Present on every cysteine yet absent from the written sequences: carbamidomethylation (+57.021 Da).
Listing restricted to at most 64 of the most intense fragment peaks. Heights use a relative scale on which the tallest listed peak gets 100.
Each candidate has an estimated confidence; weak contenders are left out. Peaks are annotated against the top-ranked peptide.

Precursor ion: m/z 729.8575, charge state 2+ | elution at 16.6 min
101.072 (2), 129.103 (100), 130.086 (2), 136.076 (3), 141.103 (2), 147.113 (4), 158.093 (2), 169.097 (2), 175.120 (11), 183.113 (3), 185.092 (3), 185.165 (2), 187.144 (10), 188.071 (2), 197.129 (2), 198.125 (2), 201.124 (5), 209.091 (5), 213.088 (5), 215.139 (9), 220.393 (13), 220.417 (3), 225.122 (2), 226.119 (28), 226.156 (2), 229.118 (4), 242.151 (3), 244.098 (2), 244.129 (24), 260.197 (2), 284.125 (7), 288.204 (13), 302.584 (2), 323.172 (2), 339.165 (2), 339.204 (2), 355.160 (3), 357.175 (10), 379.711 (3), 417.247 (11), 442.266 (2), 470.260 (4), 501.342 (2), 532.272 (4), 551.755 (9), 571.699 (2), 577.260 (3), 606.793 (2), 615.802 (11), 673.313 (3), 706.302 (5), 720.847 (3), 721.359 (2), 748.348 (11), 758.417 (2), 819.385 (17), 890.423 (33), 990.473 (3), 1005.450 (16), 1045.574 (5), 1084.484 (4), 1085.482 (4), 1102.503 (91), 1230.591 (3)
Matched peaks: y1-NH3 at 158.093 | y1 at 175.120 | int(PD-CO) at 185.092 | a2 at 201.124 | int(PD) at 213.088 | int(KP) at 226.156 | b2 at 229.118 | int(DK) at 244.129 | int(PDA) at 284.125 | y2 at 288.204 | b3-H2O at 339.204 | int(PDAA) at 355.160 | y3 at 417.247 | y4 at 532.272 | y10++ at 551.755 | b11-H2O++ at 577.260 | y11-H2O++ at 606.793 | y11++ at 615.802 | y12++ at 673.313 | precursor-H2O++ at 720.847 | y6 at 748.348 | y7 at 819.385 | y8 at 890.423 | y9 at 1005.450 | y10-H2O at 1084.484 | y10-NH3 at 1085.482 | y10 at 1102.503 | y11 at 1230.591
Top hit: IDKPDAASEDELR
Confidence in the match: very strong, 99%
Mods: none; Chemical formula: C60H99N17O25; Error: +0.4 ppm

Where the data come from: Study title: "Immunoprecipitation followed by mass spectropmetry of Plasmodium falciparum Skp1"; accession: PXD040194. Derived from Plasmodium falciparum 3D7. Digest: trypsin. Spectra from Q Exactive HF, fragmentation method HCD.